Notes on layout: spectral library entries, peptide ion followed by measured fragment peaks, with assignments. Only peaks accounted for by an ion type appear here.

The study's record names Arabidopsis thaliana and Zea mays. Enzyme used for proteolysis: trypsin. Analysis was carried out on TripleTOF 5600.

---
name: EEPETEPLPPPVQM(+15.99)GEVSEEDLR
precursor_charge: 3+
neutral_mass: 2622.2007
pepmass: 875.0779
ions:
  175.123: 10  # y1+
  259.092: 18  # b2+
  288.212: 60  # y2+
  294.187: 13  # internal PPV
  328.152: 31  # a3+
  356.158: 13  # b3+
  403.220: 13  # y3+
  519.302: 14  # internal PPPVQ
  667.334: 21  # internal PETEPL
  697.275: 18  # b6-H2O+
  715.291: 29  # b6+
  748.342: 47  # y6+
  752.835: 13  # y13++
  801.362: 29  # y14++
  817.915: 25  # y15-CH4SO++
  818.430: 19  # y15-CH4SO++ isotope
  847.393: 16  # y7+
  849.880: 26  # y15++
  850.369: 13  # y15++ isotope
  925.423: 27  # b8+
  1033.486: 39  # y9+
  1180.558: 18  # y10+
  1308.619: 10  # y11+
  1504.755: 21  # y13+
  1537.781: 52  # y14-CH4SO+
  1698.816: 100  # y15+
Confidence: secure, 99%